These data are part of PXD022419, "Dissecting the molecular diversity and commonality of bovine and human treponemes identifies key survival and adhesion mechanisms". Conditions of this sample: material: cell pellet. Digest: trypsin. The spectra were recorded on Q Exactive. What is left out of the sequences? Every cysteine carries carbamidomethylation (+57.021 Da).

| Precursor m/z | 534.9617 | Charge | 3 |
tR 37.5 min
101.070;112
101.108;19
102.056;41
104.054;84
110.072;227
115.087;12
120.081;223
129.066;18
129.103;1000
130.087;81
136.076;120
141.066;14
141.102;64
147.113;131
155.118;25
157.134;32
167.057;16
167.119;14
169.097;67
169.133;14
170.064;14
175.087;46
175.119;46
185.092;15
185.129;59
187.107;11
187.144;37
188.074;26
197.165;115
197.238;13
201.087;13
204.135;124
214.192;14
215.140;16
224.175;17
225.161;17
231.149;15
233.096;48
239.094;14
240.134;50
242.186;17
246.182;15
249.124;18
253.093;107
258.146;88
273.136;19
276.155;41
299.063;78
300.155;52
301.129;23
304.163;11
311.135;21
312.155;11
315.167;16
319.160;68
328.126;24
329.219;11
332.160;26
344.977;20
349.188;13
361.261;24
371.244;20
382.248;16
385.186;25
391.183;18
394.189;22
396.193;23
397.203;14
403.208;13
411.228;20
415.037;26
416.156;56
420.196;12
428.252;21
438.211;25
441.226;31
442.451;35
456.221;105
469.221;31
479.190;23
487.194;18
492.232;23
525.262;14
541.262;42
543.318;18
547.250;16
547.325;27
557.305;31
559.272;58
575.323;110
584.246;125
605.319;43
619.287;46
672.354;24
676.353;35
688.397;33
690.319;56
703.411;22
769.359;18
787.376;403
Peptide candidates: {"KIADFKLPAYHDGK": 0.99}
Mass error: +4.2 ppm | Explained intensity: 61% | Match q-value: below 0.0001 | Protein match: Alkyl hydroperoxide reductase C (ahpC, A0A0B7GXQ1) | Protein positions: 10-23
Explained peaks:
mz,ion
147.113,y1
204.135,y2
319.160,y3
456.221,y4
619.287,y5
690.319,y6
787.376,y7
394.189,y7 2+
242.186,b2
428.252,b4
575.323,b5
703.411,b6
129.103,y1-H2O
130.087,y1-NH3
187.107,y2-NH3
438.211,y4-H2O
769.359,y7-H2O
385.186,y7-H2O 2+
672.354,y12-H2O 2+
224.175,b2-H2O
225.161,b2-NH3
411.228,b4-NH3
557.305,b5-H2O
101.108,a1
214.192,a2
547.325,a5
300.155,internal IAD
332.160,internal PAY
416.156,internal YHD
469.221,internal PAYH
487.194,internal AYHD
584.246,internal PAYHD
110.072,Imm-H
120.081,Imm-F
136.076,Imm-Y
Apparently also in the isolation window: KEAETLQQALTDEK/3 at m/z 535.28, with b2 258.146, y2 276.155, y3 391.183, y4 492.232, b5 559.272, y5 605.319, y6 676.353